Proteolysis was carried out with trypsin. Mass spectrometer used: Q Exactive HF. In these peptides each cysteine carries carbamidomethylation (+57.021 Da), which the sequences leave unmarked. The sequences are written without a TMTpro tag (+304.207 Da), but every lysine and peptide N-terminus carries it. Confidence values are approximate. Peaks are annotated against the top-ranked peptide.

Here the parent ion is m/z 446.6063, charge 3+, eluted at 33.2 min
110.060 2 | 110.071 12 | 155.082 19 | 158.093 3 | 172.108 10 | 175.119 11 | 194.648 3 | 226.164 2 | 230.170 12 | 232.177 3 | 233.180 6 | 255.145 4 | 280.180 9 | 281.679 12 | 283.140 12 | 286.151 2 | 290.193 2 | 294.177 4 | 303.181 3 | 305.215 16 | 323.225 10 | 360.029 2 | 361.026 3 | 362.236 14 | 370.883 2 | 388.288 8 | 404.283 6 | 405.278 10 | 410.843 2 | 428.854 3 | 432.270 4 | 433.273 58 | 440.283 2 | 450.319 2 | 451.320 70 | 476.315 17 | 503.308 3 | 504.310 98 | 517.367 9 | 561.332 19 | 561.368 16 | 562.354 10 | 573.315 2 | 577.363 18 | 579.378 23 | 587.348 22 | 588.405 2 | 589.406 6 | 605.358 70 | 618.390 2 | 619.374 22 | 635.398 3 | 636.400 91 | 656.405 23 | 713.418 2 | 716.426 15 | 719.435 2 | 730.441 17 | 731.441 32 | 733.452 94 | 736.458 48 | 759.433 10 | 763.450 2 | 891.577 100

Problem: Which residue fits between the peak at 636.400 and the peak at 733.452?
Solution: The separation is 97.052, consistent with proline (P) at residue mass 97.053.

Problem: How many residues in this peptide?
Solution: 8 residues.

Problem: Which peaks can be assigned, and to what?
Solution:
m/z 451.320: y1
m/z 226.164: y1²⁺
m/z 579.378: y2
m/z 290.193: y2²⁺
m/z 636.400: y3
m/z 733.452: y4
m/z 362.236: b1
m/z 433.273: b2
m/z 504.310: b3
m/z 605.358: b4
m/z 759.433: b6
m/z 561.368: y2-H2O
m/z 562.354: y2-NH3
m/z 281.679: y2-NH3²⁺
m/z 618.390: y3-H2O
m/z 619.374: y3-NH3
m/z 716.426: y4-NH3
m/z 587.348: b4-H2O
m/z 405.278: a2
m/z 476.315: a3
m/z 577.363: a4
m/z 731.441: a6
m/z 155.082: internal PG
m/z 283.140: internal PGQ
m/z 305.215: cleaved tag

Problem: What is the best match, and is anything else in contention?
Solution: GAATPGQK
ID confidence: 0.99